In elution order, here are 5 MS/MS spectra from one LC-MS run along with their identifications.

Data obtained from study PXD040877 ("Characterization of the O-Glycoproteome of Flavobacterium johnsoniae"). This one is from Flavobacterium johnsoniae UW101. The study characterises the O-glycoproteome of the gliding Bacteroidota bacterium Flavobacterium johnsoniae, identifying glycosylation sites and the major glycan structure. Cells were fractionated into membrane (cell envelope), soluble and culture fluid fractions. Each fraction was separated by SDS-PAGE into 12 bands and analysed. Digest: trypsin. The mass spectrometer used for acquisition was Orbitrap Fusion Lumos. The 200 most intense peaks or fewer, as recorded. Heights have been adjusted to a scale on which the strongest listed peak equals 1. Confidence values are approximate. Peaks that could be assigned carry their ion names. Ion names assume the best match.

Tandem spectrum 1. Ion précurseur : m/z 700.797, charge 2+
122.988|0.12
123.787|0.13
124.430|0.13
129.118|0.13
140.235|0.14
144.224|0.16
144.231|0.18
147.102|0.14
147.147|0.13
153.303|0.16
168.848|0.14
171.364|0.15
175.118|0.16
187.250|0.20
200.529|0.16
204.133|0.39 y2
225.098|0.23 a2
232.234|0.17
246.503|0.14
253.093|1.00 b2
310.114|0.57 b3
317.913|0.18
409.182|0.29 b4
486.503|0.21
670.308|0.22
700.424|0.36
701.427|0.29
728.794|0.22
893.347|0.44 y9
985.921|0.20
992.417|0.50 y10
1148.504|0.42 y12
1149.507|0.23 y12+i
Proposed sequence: DHGVVSADDDADGK
Estimated confidence: 0.90
Modified residues: none | Intensity explained: 49% | Cleavages seen: 5 of 13 | Taxon: Flavobacterium johnsoniae | Measured neutral mass: 1399.579 Da

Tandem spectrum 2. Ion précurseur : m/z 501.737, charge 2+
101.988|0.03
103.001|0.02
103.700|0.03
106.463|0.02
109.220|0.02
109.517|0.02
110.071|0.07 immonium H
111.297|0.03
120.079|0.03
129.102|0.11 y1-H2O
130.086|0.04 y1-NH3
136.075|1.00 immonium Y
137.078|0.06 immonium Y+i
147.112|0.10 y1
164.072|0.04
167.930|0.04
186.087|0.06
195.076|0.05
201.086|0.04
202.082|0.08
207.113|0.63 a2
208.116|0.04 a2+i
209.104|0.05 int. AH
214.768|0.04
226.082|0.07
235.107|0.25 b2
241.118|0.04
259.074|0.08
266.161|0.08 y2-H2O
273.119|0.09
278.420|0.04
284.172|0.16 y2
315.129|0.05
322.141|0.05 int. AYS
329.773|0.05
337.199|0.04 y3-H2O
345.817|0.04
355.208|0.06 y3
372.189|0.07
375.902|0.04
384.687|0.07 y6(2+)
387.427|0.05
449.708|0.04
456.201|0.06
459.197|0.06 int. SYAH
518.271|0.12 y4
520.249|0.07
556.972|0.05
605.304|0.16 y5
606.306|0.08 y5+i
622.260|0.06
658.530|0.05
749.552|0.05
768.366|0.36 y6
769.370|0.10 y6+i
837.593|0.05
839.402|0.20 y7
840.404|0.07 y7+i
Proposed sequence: YAYSYAHK
Estimated confidence: 0.99
Modified residues: none | Intensity explained: 71% | Cleavages seen: 7 of 7 | Taxon: Flavobacterium johnsoniae | Measured neutral mass: 1001.459 Da

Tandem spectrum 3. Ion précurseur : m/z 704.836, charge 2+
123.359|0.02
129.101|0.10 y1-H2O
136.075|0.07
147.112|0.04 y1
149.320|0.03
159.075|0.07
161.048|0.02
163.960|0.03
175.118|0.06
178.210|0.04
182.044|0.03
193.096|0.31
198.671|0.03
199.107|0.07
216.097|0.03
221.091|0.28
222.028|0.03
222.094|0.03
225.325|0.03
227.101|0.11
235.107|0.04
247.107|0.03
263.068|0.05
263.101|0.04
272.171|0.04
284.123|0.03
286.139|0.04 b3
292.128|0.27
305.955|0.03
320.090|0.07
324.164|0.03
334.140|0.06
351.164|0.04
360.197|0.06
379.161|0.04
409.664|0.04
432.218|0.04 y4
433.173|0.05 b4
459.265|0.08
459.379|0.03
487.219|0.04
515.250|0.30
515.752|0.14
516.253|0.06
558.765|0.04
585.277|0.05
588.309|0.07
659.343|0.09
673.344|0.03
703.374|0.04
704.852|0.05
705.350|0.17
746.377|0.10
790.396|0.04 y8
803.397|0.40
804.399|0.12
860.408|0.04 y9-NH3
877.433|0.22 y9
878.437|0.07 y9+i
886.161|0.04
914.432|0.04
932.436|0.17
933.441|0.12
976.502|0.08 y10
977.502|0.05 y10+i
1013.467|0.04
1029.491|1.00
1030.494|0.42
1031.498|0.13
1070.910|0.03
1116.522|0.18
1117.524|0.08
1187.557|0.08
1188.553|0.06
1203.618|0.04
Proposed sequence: IGDM(ox)VSSGTINGNK
Estimated confidence: 0.90
Modified residues: oxidation on M4 | Intensity explained: 11% | Cleavages seen: 6 of 13 | Taxon: Flavobacterium johnsoniae | Measured neutral mass: 1407.657 Da

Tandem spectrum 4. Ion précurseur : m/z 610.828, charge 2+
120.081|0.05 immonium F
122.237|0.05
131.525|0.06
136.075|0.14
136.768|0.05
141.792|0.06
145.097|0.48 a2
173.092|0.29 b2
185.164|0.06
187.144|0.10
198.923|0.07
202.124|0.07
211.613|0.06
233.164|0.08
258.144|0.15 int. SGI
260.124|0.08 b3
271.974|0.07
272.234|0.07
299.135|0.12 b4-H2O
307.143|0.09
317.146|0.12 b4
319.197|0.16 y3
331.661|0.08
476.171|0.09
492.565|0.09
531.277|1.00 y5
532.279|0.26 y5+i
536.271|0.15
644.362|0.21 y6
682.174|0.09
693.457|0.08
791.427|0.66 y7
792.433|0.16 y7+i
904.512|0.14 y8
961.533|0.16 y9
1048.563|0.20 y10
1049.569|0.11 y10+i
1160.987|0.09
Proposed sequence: TASGIFIPDTAK
Estimated confidence: 0.99
Modified residues: none | Intensity explained: 72% | Cleavages seen: 7 of 11 | Taxon: Flavobacterium johnsoniae | Measured neutral mass: 1219.641 Da

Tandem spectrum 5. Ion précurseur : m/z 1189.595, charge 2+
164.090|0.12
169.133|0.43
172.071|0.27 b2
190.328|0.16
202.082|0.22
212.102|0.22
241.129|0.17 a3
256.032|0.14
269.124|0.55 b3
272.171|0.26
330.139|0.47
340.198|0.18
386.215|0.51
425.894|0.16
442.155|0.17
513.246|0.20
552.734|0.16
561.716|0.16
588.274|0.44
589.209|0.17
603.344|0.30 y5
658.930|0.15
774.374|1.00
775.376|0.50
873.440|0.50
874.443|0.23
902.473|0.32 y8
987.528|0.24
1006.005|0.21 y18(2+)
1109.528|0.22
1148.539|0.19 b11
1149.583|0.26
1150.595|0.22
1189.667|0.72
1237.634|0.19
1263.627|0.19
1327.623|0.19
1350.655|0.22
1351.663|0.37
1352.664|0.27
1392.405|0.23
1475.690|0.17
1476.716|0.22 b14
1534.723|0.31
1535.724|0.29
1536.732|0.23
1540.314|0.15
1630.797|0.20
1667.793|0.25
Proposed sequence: GNPVPNVAHFDLTNPMASQQLK
Estimated confidence: 0.90
Modified residues: none | Intensity explained: 16% | Cleavages seen: 6 of 21 | Taxon: Flavobacterium johnsoniae | Measured neutral mass: 2377.175 Da